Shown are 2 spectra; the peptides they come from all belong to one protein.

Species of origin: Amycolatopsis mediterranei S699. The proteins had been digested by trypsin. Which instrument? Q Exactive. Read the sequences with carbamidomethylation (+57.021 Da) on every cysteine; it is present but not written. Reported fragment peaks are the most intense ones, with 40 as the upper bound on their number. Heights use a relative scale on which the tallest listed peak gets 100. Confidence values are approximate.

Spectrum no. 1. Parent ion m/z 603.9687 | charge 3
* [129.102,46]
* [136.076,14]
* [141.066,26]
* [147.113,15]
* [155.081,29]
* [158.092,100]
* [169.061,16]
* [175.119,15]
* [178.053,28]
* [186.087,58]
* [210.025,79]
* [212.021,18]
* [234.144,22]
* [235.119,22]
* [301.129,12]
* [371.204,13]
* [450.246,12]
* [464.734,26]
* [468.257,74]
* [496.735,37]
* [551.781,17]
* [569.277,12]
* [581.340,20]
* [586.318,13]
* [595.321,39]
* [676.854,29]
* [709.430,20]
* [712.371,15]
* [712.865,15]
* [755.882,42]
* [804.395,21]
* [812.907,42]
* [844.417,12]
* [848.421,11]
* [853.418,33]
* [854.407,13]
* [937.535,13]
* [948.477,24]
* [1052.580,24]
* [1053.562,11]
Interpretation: NANSAYHDEVKLPHSK
Conf.: 0.99
Peak identities: 129.10 is y1-H2O, 136.08 is immonium Y, 147.11 is y1, 158.09 is a2, 169.06 is b2-NH3, 186.09 is b2, 234.14 is y2, 235.12 is int PH, 301.13 is int YH, 371.20 is y3, 450.25 is y4-H2O, 468.26 is y4, 581.34 is y5, 586.32 is y10-H2O^2, 595.32 is y10^2, 676.85 is y11^2, 709.43 is y6, 712.37 is y12^2, 755.88 is y13^2, 804.40 is y14-NH3^2, 812.91 is y14^2, 848.42 is y15^2, 937.54 is y8, 1052.58 is y9

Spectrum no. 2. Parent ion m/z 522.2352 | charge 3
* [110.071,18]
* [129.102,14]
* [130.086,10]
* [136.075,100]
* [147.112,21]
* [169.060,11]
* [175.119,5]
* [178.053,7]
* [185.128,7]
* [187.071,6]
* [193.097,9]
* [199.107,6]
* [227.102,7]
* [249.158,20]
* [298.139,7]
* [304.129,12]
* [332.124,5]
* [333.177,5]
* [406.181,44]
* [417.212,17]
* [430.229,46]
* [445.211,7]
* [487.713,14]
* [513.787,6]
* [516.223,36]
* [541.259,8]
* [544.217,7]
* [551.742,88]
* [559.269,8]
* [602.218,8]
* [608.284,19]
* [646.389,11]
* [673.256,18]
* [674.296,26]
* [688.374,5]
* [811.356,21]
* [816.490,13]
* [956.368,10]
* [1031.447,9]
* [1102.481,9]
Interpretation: EGYIAGYHDEPGEK
Conf.: 0.99
Peak identities: 110.07 is immonium H, 129.10 is y1-H2O, 130.09 is y1-NH3, 136.08 is immonium Y, 147.11 is y1, 169.06 is b2-H2O, 185.13 is int IA, 187.07 is b2, 199.11 is int EP-CO, 227.10 is int EP, 332.12 is b3-H2O, 333.18 is y3, 406.18 is y7^2, 430.23 is y4, 445.21 is b4-H2O, 487.71 is y8^2, 516.22 is y9^2, 541.26 is y5-H2O, 551.74 is y10^2, 559.27 is y5, 608.28 is y11^2, 674.30 is y6, 811.36 is y7, 1031.45 is y9, 1102.48 is y10

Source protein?
Small ribosomal subunit protein uS8 (rpsH, A0A9R0NRA1).

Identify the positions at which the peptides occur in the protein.
NANSAYHDEVKLPHSK (16-31), EGYIAGYHDEPGEK (43-56).

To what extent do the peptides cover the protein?
Out of 132 residues, 30; that is 23%.